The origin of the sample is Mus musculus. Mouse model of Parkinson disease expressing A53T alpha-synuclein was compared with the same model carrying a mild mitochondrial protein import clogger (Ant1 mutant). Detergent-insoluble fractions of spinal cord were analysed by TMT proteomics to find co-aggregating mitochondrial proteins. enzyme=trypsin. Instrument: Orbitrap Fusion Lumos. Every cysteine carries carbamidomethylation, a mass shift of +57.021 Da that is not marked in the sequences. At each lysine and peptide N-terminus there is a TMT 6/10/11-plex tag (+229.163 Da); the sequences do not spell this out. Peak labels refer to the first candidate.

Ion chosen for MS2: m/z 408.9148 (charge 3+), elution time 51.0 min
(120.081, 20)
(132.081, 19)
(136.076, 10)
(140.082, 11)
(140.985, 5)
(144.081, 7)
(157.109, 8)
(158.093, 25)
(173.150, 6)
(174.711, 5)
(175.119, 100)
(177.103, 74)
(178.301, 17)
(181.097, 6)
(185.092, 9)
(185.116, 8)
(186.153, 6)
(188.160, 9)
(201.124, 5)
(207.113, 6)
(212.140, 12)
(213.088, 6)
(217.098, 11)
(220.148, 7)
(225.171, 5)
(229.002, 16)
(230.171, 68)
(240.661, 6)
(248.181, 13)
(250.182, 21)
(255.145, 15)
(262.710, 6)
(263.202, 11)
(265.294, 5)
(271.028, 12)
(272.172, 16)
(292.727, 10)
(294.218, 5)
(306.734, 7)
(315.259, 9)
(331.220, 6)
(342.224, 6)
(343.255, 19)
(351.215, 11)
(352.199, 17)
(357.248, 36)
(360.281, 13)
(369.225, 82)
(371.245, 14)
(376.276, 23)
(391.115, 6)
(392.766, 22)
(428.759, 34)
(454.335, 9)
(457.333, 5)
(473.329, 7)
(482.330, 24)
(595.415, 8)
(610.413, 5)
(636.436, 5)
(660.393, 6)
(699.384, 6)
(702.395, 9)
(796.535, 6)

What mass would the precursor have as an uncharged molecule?
1223.723 Da, obtained as 3 × (m/z − 1.00728).

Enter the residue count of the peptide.
Length: 8 residues.

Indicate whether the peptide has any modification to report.
No modifications to list.

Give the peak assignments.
[(175.119, "y1+"), (272.172, "y2+"), (369.225, "y3+"), (185.116, "y3++"), (343.255, "b1+"), (250.182, "b2++"), (371.245, "b4++"), (428.759, "b5++"), (157.109, "y1-H2O+"), (158.093, "y1-NH3+"), (255.145, "y2-NH3+"), (351.215, "y3-H2O+"), (352.199, "y3-NH3+"), (482.330, "b2-NH3+"), (595.415, "b3-NH3+"), (315.259, "a1+"), (230.171, "intact tag")]

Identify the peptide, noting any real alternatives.
IRIEDPPR
Est. probability: 99%

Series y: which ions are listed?
y1, y2 and y3.

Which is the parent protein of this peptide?
Actin-related protein 2 (Actr2, P61161), residues 342 to 349.

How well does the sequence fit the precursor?
The m/z should be 408.9136 in theory, so the error is +3.0 ppm.